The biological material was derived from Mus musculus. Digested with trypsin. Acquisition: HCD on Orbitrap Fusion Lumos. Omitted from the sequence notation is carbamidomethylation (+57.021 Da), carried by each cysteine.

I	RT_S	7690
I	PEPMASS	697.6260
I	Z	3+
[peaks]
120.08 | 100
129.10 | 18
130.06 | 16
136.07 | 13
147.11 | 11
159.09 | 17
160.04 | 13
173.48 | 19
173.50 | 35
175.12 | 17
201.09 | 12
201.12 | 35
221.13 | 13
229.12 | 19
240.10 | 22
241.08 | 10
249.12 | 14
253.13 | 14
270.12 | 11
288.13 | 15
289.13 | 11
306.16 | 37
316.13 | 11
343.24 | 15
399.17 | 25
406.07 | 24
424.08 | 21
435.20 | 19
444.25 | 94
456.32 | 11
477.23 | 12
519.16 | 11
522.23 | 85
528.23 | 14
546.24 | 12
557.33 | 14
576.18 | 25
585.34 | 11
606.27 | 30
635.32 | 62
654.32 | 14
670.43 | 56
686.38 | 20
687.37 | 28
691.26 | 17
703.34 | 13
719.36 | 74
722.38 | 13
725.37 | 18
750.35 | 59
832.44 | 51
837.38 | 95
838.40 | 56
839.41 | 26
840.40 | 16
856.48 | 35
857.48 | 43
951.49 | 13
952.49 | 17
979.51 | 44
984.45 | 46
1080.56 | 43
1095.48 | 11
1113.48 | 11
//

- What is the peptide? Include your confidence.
  1. DGEQNFSAEEFSDISEMR	almost certain, 99%

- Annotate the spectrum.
  120.08 (Imm-F), 175.12 (y1), 289.13 (y2-17), 306.16 (y2), 435.20 (y3), 522.23 (y4), 635.32 (y5), 691.26 (b6), 750.35 (y6), 837.38 (y7), 984.45 (y8), 1095.48 (y9-18), 1113.48 (y9)

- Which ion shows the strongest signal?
  The signal at m/z 120.08 is annotated Imm-F: the immonium ion of phenylalanine.